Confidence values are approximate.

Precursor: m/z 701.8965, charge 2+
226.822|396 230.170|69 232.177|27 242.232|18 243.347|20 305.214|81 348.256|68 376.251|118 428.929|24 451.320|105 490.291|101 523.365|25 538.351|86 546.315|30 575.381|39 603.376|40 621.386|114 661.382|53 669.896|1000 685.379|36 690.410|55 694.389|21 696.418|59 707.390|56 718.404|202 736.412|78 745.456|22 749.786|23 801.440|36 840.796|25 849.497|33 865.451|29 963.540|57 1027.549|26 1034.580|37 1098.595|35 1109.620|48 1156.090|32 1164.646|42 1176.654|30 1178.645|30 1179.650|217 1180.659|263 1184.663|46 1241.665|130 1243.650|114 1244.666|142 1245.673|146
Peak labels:
whole tag	305.21
a1	348.26
b1	376.25
y1	451.32
b2	490.29
y2	538.35
a3	575.38
b3	603.38
y3-CH4SO	621.39
precursor-CH4SO++	669.90
y3	685.38
a4	690.41
b4	718.40
y4-CH4SO	736.41
b5-CH4SO	801.44
y5-CH4SO	849.50
b5	865.45
y6-CH4SO	963.54
y6	1027.55
ID: [TMTpro]-ANLDM[Oxidation]SK[TMTpro] - 99%
Modified residues: a TMTpro tag on the N-terminus, oxidation on M5 and a TMTpro tag on K7; Elemental formula: C47[13C]14H105N11[15N]4O19S; Mass error: +0.1 ppm; Matched intensity: 51%; Backbone bonds with an ion: 6 of 6; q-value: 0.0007; From protein: Lipoprotein (Bd3489, Q6MHQ1); Protein positions: 182-188; Species: Bdellovibrio bacteriovorus; Order not fixed by the main ion series: none

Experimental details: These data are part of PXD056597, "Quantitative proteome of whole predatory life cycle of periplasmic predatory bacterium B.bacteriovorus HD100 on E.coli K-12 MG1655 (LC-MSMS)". The analysed material came from Bdellovibrio bacteriovorus HD100. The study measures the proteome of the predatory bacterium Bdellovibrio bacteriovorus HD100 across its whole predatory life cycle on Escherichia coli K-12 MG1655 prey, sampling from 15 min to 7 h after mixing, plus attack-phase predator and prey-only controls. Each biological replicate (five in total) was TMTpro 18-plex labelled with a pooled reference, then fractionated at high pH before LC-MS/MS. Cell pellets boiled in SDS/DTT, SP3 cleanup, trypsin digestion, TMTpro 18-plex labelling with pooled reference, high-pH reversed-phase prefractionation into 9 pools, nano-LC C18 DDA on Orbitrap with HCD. Conditions of this sample: strain: HD100 and K-12 MG1655; material: cell pellet; genotype: wild type; medium: Ca/HEPES buffer. The sample was digested using trypsin. Run on Orbitrap Fusion Lumos.